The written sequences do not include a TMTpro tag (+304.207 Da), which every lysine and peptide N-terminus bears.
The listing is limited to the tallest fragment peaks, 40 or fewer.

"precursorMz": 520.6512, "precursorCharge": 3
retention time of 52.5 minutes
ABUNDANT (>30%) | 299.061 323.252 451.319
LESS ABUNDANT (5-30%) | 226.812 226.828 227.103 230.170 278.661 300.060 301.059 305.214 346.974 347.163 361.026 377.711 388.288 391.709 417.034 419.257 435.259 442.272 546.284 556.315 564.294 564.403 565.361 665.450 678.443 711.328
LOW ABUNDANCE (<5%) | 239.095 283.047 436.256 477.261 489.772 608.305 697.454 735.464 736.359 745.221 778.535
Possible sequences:
1) HNPELTLK | confident
Modified residues: only the fixed ones | Intensity explained: 24% | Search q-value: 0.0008 | From protein: LysR family transcriptional regulator (B9G79_13235, A0A1Z3NAF6) | Residues: 117-124
Fragment annotation: 451.319 [y(1)]; 564.403 [y(2)]; 665.450 [y(3)]; 778.535 [y(4)]; 442.272 [b(1)]; 556.315 [b(2)]; 278.661 [b(2)^2]; 391.709 [b(4)^2]; 489.772 [b(6)-H2O^2]; 305.214 [whole tag]

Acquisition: The biological source of the sample is Bdellovibrio bacteriovorus HD100. Sample details: strain: HD100 and K-12 MG1655; material: cell pellet; genotype: wild type; medium: Ca/HEPES buffer. Enzymatic digestion was performed using trypsin. Spectra from Orbitrap Fusion Lumos.